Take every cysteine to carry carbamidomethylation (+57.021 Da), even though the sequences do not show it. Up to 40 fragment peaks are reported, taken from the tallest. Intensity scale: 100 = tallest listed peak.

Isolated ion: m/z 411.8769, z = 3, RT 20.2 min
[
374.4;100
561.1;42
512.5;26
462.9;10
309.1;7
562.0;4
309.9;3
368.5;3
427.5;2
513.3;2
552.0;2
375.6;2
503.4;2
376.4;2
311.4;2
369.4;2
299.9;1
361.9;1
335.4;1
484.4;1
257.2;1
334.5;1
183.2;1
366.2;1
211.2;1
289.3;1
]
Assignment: IPVAMTHDGHR
Match confidence: almost certain, 99%
Calculated monoisotopic mass: 1232.6084 Da
Mass error: +0.4 ppm
Explained intensity: 85%
Protein: 40S ribosomal protein S4 (rpS4-3, O62594)
Location: 133-143
Species: Trypanosoma cruzi
Stretches of unproven order: P2-V3, M5-R11
Identified fragments: 427.5 (y7²⁺), 462.9 (y8²⁺ +A), 309.1 (y8³⁺), 561.1 (y10²⁺ +PV), 374.4 (y10³⁺), 552.0 (y10-H2O²⁺), 512.5 (y9²⁺ or b5)

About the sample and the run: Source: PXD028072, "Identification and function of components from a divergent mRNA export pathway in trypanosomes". Organism(s): Trypanosoma cruzi Dm28c. The enzyme used for digestion was trypsin. The mass spectrometer was LTQ Orbitrap XL ETD. MS2 resolution: low (0.5 m/z tolerance).